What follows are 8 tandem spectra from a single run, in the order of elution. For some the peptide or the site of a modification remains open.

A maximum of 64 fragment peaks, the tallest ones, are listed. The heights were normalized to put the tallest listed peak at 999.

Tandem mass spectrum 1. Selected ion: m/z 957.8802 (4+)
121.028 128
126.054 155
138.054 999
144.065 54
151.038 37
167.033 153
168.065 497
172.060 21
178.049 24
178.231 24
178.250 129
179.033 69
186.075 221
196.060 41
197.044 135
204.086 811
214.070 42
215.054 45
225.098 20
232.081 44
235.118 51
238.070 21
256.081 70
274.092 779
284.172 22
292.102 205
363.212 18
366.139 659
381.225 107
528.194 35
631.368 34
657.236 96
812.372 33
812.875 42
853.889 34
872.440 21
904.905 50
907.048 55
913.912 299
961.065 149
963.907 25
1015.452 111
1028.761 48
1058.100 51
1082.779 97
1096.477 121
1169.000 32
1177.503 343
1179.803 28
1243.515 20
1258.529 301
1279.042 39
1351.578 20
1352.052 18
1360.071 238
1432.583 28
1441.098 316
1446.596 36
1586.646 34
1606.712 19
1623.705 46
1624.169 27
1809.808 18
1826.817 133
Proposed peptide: HSHNNNSSDLHPHK and an N-glycan of composition HexNAc4Hex5NeuAc2 (+2204.772 Da), position not fixed by the fragments
Confidence: 90%
Runners-up: -
Precursor neutral mass: 3827.492 Da
Explained peaks:
284.172	y2
381.225	y3
631.368	y5
225.098	b2
1243.515	b11
363.212	y3-H2O
138.054	ox HexNAc fragment
144.065	ox HexNAc fragment
168.065	ox HexNAc-2H2O
186.075	ox HexNAc-H2O
204.086	ox HexNAc
274.092	ox NeuAc-H2O
292.102	ox NeuAc
366.139	ox HexHexNAc
528.194	ox Hex2HexNAc
657.236	ox HexHexNAcNeuAc
812.372	Y0++
913.912	Y1++
1015.452	Y2++
1096.477	Y3++
1177.503	Y4++
1258.529	Y5++
1826.817	Y1
235.118	internal HP
812.875	Y0++ 13C

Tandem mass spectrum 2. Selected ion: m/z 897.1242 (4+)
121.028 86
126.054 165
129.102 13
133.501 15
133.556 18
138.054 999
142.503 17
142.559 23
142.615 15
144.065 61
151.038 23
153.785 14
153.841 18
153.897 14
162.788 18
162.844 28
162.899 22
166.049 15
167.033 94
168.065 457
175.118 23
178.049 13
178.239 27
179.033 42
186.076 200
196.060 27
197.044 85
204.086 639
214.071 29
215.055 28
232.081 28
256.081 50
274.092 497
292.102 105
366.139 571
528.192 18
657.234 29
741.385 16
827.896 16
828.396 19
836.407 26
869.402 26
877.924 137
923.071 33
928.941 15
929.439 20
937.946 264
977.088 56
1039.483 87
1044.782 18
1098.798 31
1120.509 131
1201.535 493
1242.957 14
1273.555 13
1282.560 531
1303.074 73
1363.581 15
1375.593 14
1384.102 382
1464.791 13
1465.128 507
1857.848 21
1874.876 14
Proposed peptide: no confident match
Precursor neutral mass: 3584.468 Da

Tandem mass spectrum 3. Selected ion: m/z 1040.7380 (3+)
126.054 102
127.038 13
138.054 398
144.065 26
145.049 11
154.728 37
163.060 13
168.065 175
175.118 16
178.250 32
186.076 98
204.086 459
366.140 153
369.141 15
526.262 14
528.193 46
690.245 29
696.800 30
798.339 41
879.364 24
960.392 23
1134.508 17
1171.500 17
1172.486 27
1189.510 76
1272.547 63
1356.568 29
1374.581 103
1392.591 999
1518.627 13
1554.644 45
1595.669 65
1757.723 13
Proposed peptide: EEQYNSTYR with an N-glycan of about 1931 Da, composition not settled
Confidence: 90%
Runners-up: -
Precursor neutral mass: 3119.192 Da
Explained peaks:
175.118	y1
526.262	y4
369.141	b3-H2O
138.054	ox HexNAc fragment
144.065	ox HexNAc fragment
168.065	ox HexNAc-2H2O
186.076	ox HexNAc-H2O
204.086	ox HexNAc
366.140	ox HexHexNAc
528.193	ox Hex2HexNAc
696.800	Y1++
798.339	Y2++
879.364	Y3++
960.392	Y4++
1189.510	Y0
1392.591	Y1
1595.669	Y2
1757.723	Y3

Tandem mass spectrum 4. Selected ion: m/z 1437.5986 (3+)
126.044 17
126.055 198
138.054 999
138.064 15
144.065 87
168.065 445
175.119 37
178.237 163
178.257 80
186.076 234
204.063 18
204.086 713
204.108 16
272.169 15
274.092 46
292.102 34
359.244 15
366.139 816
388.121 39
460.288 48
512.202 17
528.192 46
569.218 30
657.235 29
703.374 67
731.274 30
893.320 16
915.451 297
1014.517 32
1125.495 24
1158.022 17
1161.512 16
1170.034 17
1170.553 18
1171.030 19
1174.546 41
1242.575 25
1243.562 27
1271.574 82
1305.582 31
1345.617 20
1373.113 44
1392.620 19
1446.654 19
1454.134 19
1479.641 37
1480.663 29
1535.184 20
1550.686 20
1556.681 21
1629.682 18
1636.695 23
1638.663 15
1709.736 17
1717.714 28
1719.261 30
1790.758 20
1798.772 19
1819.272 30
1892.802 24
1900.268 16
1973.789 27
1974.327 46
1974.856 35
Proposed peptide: GLTFQQNASSMC(cam)VPDQDTAIR plus an N-glycan near 1972 Da; its composition is open
Confidence: 90%
Runners-up: -
Precursor neutral mass: 4309.774 Da
Explained peaks:
175.119	y1
359.244	y3
460.288	y4
703.374	y6
915.451	y8
1014.517	y9
1174.546	y10
1305.582	y11
1392.620	y12
1479.641	y13
1550.686	y14
1636.695	b15
138.054	ox HexNAc fragment
144.065	ox HexNAc fragment
168.065	ox HexNAc-2H2O
186.076	ox HexNAc-H2O
204.086	ox HexNAc
366.139	ox HexHexNAc
512.202	ox HexHexNAcFuc
528.192	ox Hex2HexNAc
1170.034	Y0++
1271.574	Y1++
1373.113	Y2++
1454.134	Y3++
1535.184	Y4++

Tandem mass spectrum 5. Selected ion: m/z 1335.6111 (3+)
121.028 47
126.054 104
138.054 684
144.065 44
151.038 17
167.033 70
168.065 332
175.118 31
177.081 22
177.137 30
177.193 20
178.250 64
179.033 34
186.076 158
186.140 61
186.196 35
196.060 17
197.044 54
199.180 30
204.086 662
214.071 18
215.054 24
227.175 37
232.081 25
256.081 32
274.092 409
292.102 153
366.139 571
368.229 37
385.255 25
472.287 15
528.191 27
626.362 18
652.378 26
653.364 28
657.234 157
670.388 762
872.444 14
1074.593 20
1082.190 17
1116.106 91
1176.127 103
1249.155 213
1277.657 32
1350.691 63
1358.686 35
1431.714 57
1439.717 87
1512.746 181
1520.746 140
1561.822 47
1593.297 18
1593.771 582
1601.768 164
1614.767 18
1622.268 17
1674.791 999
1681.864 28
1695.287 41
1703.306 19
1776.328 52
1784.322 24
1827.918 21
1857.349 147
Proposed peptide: IIVPLNNREN(HexNAc3Hex5Fuc1NeuAc1)ISDPTSPLR
Confidence: 90%
Runners-up: -
Elemental formula: C164H274N32O82; Precursor mass error: -3.5 ppm; Cleavages seen: 6 of 18; Precursor neutral mass: 4003.811 Da; Stretches of unproven order: V3-I11, S12-D13, P14-T15, P17-L18
Explained peaks:
175.118	y1
385.255	y3
472.287	y4
670.388	y6
872.444	y8
227.175	b2
368.229	y3-NH3
652.378	y6-H2O
653.364	y6-NH3
199.180	a2
138.054	ox HexNAc fragment
144.065	ox HexNAc fragment
168.065	ox HexNAc-2H2O
186.076	ox HexNAc-H2O
204.086	ox HexNAc
274.092	ox NeuAc-H2O
292.102	ox NeuAc
366.139	ox HexHexNAc
528.191	ox Hex2HexNAc
657.234	ox HexHexNAcNeuAc
1074.593	Y0++
1176.127	Y1++
1249.155	Y1+Fuc++
1277.657	Y2++
1350.691	Y2+Fuc++
1358.686	Y3++
1439.717	Y4++
1520.746	Y5++

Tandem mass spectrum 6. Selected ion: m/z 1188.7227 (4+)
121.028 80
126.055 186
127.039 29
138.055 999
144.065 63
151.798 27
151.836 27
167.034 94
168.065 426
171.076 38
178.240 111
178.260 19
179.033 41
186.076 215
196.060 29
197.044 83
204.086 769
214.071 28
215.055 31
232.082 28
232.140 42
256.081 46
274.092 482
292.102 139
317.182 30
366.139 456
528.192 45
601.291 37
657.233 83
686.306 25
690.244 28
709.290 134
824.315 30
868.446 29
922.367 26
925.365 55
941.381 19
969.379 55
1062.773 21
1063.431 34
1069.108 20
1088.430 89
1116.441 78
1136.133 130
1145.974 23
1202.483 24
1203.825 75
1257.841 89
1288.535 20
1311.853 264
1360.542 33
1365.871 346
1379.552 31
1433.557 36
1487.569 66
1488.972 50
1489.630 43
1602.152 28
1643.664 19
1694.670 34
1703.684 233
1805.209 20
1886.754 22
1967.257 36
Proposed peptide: unidentified
Precursor neutral mass: 4750.862 Da

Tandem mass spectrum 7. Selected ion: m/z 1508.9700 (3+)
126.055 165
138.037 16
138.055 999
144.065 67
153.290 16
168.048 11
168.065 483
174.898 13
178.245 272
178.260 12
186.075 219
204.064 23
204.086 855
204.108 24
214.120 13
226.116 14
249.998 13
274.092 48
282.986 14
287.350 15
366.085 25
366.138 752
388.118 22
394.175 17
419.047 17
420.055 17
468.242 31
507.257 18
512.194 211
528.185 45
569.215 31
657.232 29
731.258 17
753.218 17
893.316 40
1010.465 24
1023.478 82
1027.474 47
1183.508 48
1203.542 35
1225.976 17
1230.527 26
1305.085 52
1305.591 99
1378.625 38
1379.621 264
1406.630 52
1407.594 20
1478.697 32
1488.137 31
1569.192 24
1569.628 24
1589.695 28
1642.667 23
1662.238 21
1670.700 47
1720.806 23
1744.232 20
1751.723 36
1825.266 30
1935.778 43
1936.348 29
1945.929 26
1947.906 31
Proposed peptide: NVSC(cam)PQLEVPVC(cam)PSGFQLSC(cam)K with an N-glycan of about 2118 Da, composition not settled, taking the precursor as the M+1 isotope peak
Confidence: 90%
Runners-up: -
Precursor neutral mass: 4523.888 Da
Explained peaks:
394.175	y3
507.257	y4
1023.478	y9
1183.508	y10
1379.621	y12
1478.697	y13
1720.806	y15
1945.929	y17
214.120	b2
1027.474	b9
1010.465	b9-NH3
138.055	ox HexNAc fragment
144.065	ox HexNAc fragment
168.065	ox HexNAc-2H2O
186.075	ox HexNAc-H2O
204.086	ox HexNAc
366.138	ox HexHexNAc
512.194	ox HexHexNAcFuc
528.185	ox Hex2HexNAc
1203.542	Y0++
1305.085	Y1++
1406.630	Y2++
226.116	internal PQ
468.242	internal PQLE
1305.591	Y1++ 13C

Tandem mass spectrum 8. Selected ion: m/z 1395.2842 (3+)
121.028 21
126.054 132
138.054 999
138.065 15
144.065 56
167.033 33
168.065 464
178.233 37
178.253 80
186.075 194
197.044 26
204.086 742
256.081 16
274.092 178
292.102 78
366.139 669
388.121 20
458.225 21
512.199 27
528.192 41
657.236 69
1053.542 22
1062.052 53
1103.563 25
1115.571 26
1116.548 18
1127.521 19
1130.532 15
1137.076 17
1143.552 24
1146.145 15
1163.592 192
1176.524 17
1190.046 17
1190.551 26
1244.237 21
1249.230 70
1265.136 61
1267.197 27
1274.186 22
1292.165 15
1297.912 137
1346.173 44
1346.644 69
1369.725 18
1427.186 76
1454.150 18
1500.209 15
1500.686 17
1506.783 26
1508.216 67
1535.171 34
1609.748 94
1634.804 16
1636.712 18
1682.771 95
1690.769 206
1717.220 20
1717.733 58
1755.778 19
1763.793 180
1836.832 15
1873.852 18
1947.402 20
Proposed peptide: VDKDLQSLEDILHQVEN(HexNAc4Hex5Fuc1NeuAc1)K picked at isotope +1
Confidence: 90%
Runners-up: -
Elemental formula: C170H280N30O90; Cleavages seen: 4 of 17; Precursor neutral mass: 4182.831 Da (M+1 peak); Stretches of unproven order: V1-D4, L5-D10, Q14-K18
Explained peaks:
458.225	b4
1143.552	b10
1369.725	b12
1506.783	b13
138.054	ox HexNAc fragment
144.065	ox HexNAc fragment
168.065	ox HexNAc-2H2O
186.075	ox HexNAc-H2O
204.086	ox HexNAc
274.092	ox NeuAc-H2O
292.102	ox NeuAc
366.139	ox HexHexNAc
512.199	ox HexHexNAcFuc
528.192	ox Hex2HexNAc
657.236	ox HexHexNAcNeuAc
1062.052	Y0++
1163.592	Y1++
1265.136	Y2++
1346.173	Y3++
1427.186	Y4++
1508.216	Y5++

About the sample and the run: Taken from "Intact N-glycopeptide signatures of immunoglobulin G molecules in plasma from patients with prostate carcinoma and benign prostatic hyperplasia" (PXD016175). The sample was taken from Homo sapiens. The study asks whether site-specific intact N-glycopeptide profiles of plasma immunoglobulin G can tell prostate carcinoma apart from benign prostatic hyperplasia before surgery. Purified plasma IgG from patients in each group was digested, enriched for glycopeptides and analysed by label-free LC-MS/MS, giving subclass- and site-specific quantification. The sample: material: blood plasma, purified IgG; clinical group: benign prostatic hyperplasia; extract: HILIC N-glycopeptide enrichment. The proteins underwent trypsin digestion. Instrument: Orbitrap Fusion Lumos, HCD.